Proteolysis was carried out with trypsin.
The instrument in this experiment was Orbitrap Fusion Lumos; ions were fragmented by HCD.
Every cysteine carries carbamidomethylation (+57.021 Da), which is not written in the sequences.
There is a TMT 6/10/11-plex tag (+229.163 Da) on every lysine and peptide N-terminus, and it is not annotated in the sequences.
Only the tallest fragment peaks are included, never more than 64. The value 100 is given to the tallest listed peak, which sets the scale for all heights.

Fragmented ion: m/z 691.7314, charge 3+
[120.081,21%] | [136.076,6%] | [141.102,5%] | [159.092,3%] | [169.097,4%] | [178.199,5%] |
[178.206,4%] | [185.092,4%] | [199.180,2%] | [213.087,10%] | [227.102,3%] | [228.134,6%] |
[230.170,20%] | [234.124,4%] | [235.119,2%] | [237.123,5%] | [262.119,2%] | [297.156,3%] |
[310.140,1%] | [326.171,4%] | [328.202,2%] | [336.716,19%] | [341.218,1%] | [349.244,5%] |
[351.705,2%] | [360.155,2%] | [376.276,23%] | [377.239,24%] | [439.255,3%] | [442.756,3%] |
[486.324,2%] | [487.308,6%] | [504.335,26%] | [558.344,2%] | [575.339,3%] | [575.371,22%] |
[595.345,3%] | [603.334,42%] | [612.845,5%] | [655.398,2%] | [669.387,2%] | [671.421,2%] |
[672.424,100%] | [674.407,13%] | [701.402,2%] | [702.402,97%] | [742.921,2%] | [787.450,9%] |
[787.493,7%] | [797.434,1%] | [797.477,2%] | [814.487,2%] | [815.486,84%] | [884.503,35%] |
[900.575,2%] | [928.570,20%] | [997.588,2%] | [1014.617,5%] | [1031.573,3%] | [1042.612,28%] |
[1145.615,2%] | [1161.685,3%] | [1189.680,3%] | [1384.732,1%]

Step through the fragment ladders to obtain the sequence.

The precursor is at m/z 691.7314, its charge is 3+, and its neutral mass is 2072.172 Da.

From the C-terminus, the y series, with water plus one proton (19.018) as its origin:
y1 376.276: +357.258 = K(+229.16)
y2 504.335: +128.059 = Q
y3 575.371: +71.036 = A
y4 672.424: +97.053 = P
y5 787.450: +115.026 = D
y6 884.503: +97.053 = P
y7 1031.573: +147.070 = F
y8 1145.615: +114.042 = N
From the final y ion to the whole peptide (MH+): 927.56 = residues not identified by this step

Here is the b series, read from the N-terminus and starting from a proton (1.007):
b1 377.239: +376.232 = F with the terminal +229.16
b3 603.334: +226.095 = a mass that would fit E + P
b4 702.402: +99.068 = V
b5 815.486: +113.084 = L/I
b6 928.570: +113.084 = L/I
b7 1042.612: +114.042 = N
b8 1189.680: +147.068 = F

From these steps alone: F<gap 226.095>VLLNFPDPAQK. L = Leu or Ile.

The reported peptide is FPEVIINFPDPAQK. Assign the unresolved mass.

226.095 Da is PE, whose residues add up to 226.095.
Whole peptide: calculated 2072.171 Da, measured 2072.172.

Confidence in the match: very high, 99%
What each peak is: 376.28: y1, 504.34: y2, 575.37: y3, 672.42: y4, 336.72: y4^2, 787.45: y5, 884.50: y6, 442.76: y6^2, 1031.57: y7, 1145.62: y8, 377.24: b1, 603.33: b3, 702.40: b4, 815.49: b5, 928.57: b6, 1042.61: b7, 1189.68: b8, 486.32: y2-H2O, 487.31: y2-NH3, 558.34: y3-NH3, 655.40: y4-NH3, 328.20: y4-NH3^2, 797.48: b5-H2O, 1384.73: b10-NH3, 349.24: a1, 575.34: a3, 674.41: a4, 787.49: a5, 900.58: a6, 1014.62: a7, 1161.69: a8, 141.10: internal PA-CO, 169.10: internal PA, 185.09: internal PD-CO, 213.09: internal PD, 227.10: internal PE, 228.13: internal IN, 234.12: internal NF-CO, 262.12: internal NF, 297.16: internal PAQ, 310.14: internal PDP, 326.17: internal PEV, 341.22: internal IIN, 360.16: internal FPD, 439.26: internal PEVI, 120.08: immonium F, 230.17: cleaved tag